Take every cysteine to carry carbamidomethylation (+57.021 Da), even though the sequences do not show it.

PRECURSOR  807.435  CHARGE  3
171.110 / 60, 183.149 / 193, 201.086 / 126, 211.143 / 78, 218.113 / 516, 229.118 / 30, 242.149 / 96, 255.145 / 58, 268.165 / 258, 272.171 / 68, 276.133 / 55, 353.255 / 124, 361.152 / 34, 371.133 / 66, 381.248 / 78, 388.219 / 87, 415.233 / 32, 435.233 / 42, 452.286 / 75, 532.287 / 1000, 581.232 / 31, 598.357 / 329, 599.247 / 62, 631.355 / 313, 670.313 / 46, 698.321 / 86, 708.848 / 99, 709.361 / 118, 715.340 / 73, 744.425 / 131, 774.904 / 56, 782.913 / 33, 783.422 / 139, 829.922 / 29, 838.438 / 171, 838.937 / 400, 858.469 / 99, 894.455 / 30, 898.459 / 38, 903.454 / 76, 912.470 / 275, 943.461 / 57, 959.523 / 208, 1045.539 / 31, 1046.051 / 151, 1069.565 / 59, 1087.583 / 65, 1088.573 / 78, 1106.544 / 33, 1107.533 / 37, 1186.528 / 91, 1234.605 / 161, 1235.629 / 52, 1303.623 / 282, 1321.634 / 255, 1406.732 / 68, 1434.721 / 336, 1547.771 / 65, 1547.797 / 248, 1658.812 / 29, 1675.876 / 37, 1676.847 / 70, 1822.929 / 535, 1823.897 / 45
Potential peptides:
1) KPTDELVHDAQSIIQFPIGLAQ (prob. 0.99)
Modifications: none | Formula: C109H174N28O34 | Monoisotopic mass: 2419.2747 Da | Intensity explained: 51% | Bonds covered: 11 of 21 | Organism: Sordaria macrospora | Measured neutral mass: 2419.283 Da | Order not fixed by the main ion series: K1-V7, H8-A10, P17-I18, A21-Q22
Assignments: {"b16+": 1822.929, "y2+": 218.113, "b13+": 1434.721, "y6+": 598.357, "b12-H2O+": 1303.623, "int. PIG": 268.165, "b12+": 1321.634, "b14+": 1547.797, "int. PI-CO": 183.149, "b15++": 838.438, "b11+": 1234.605, "b7+": 783.422, "y2-NH3+": 201.086, "b13-NH3++": 709.361, "int. IQ": 242.149, "y4+": 388.219, "int. PIGL": 381.248, "int. PI": 211.143, "b8-NH3+": 903.454, "int. PIGLA": 452.286, "a13+": 1406.732, "int. QF": 276.133, "b15+": 1675.876, "b10+": 1106.544, "int. FPIG": 415.233, "b19++": 1045.539, "b15-NH3++": 829.922}

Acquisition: Sample source (organism): Sordaria macrospora. Recorded for this sample: strain: R19027 (wild type); genotype: wild type; genome: PRJNA391581; material: mycelium; time: 7 days; medium: BMM liquid medium; method: trypsin digestion, pH 8. Digestion was done with trypsin.